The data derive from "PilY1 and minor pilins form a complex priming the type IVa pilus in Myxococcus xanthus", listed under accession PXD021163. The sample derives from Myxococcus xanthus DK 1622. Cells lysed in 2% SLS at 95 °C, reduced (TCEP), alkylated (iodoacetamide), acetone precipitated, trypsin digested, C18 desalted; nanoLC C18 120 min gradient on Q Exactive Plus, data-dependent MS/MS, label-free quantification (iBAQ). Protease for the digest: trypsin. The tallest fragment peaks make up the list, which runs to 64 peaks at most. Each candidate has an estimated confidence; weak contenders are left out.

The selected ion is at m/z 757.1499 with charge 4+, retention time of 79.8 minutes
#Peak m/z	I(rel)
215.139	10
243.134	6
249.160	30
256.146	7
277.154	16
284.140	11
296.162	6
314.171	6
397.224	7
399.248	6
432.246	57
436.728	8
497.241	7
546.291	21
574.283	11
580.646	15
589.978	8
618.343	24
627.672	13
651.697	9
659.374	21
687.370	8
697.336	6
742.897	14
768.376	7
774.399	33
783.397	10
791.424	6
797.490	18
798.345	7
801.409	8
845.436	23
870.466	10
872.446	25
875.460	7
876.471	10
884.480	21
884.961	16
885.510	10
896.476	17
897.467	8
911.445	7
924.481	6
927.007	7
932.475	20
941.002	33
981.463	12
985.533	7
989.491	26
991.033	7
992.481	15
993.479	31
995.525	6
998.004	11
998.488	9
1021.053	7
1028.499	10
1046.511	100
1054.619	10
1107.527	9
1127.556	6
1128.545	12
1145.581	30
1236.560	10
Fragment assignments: 256.146: int(PW-CO) | 284.140: int(PW) | 397.224: int(PWL) | 432.246: y4 | 436.728: b9²⁺ | 546.291: y5 | 574.283: b6 | 589.978: b16³⁺ | 627.672: b17³⁺ | 659.374: y6 | 687.370: b7 | 742.897: b14²⁺ | 774.399: y7 | 783.397: b8-H2O | 791.424: b15²⁺ | 801.409: b8 | 845.436: y8 | 872.446: b9 | 875.460: b16-H2O²⁺ | 932.475: y9 | 941.002: b17²⁺ | 985.533: b10 | 989.491: y10 | 1028.499: y11-H2O | 1046.511: y11 | 1128.545: y12-NH3 | 1145.581: y12
Suggested sequence: DSSGKVLNAIAKHYPWLVGGSADLNPSTK
Match probability: 99%
Also possible: n/a
Modified residues: none
Molecular formula: C135H213N37O42
Calculated monoisotopic mass: 3024.5669 Da
Error: +1.2 ppm
Intensity explained: 56%
Backbone bonds with an ion: 17 of 28
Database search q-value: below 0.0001
Organism: Myxococcus xanthus
Neutral mass: 3024.570 Da
Order not fixed by the main ion series: D1-V6, A11-Y14, P26-K29